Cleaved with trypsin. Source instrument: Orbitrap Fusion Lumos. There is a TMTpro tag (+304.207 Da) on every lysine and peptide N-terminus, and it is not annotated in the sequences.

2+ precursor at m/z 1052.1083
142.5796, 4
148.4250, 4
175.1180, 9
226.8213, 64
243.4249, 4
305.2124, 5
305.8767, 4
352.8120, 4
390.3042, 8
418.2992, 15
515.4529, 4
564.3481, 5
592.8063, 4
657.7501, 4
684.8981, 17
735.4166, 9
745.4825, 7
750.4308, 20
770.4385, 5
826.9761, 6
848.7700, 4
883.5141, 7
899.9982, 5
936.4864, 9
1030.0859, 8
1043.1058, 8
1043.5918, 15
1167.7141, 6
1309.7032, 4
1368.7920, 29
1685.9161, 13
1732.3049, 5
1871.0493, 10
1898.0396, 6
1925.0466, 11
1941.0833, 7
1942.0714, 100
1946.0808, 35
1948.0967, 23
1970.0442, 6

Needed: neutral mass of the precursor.
That works out to 2102.202 Da: (m/z − 1.00728) × 2.

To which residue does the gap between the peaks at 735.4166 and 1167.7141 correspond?
The gap equals 432.2975 and corresponds to lysine (K) with a TMTpro tag, which has a residue mass of 432.3021.

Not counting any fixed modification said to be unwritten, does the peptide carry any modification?
None.

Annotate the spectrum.
175.1180 [y1+ +R]; 564.3481 [y4+ +LLY]; 750.4308 [y5+ +W]; 936.4864 [y7+ +GE]; 1368.7920 [y8+ +K]; 684.8981 [y8++]; 1685.9161 [y11+ +TTD]; 418.2992 [b1+ +L]; 735.4166 [b4+ +TTD]; 1167.7141 [b5+ +K]; 770.4385 [b8++ +GEW]; 826.9761 [b9++ +L]; 883.5141 [b10++ +L]; 390.3042 [a1+]; 1043.1058 [precursor-H2O++]; 1043.5918 [precursor-NH3++]; 305.2124 [cleaved tag]

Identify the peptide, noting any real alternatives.
LTTDKGEWLLYR [0.99]

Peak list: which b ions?
b1, b4, b5, b8, b9 and b10.